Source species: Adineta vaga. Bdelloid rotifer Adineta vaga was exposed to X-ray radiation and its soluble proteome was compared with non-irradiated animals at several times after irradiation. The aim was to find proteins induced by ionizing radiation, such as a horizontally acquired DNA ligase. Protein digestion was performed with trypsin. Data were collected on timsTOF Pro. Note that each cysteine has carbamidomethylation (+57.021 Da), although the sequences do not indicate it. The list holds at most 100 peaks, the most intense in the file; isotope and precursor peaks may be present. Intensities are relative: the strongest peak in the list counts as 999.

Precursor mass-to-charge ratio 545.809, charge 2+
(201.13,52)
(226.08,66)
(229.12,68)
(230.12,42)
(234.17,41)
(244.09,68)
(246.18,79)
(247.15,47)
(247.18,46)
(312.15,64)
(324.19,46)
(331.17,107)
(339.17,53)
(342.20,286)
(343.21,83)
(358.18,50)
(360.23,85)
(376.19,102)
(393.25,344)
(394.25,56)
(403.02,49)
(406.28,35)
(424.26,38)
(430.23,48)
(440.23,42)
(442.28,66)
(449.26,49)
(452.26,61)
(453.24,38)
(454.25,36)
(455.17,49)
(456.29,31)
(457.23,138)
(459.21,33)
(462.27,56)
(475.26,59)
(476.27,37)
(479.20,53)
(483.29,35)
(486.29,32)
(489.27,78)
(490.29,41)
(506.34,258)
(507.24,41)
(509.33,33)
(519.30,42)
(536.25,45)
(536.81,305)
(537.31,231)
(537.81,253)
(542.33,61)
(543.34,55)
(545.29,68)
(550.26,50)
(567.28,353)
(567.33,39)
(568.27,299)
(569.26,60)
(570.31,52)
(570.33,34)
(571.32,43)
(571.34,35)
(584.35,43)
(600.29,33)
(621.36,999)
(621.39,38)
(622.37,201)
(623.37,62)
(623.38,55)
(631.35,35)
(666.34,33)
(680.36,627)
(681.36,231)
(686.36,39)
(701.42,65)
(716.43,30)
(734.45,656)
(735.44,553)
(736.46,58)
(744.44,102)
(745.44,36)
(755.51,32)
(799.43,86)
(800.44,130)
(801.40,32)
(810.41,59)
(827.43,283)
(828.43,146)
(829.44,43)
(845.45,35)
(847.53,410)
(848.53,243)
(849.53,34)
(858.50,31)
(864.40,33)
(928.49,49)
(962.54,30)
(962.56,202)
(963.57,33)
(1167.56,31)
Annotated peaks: y5 at 621.36; y6 at 734.45; b6-H2O at 680.36; y6 isotope at 735.44; y7 at 847.53; b5-H2O at 567.28; y3 at 393.25; precursor-H2O^2+ at 536.81; int. DLL at 342.20; b7-H2O at 827.43; y4 at 506.34; precursor-NH3^2+ isotope at 537.81; y7 isotope at 848.53; precursor-NH3^2+ at 537.31; y8 at 962.56; y5 isotope at 622.37; b7-H2O isotope at 828.43; int. DLLD at 457.23; int. DLF at 376.19; int. DLL isotope at 343.21; y2 at 246.18; int. LDLF at 489.27; int. DL at 229.12; b2 at 244.09; b2-H2O at 226.08; y5 2nd isotope at 623.37; b4-H2O at 452.26; y3 isotope at 394.25; b3-H2O at 339.17; int. FV at 247.15; b7-H2O 2nd isotope at 829.44; b4-NH3 at 453.24; b7 at 845.45; y7 2nd isotope at 849.53; y8 isotope at 963.57; y6-H2O at 716.43
Sequences that fit:
  QDLLDLFVK - 99%
Modifications: none
Bonds covered: 7 of 8
Measured neutral mass: 1089.603 Da
Order not shown by the fragments: V8-K9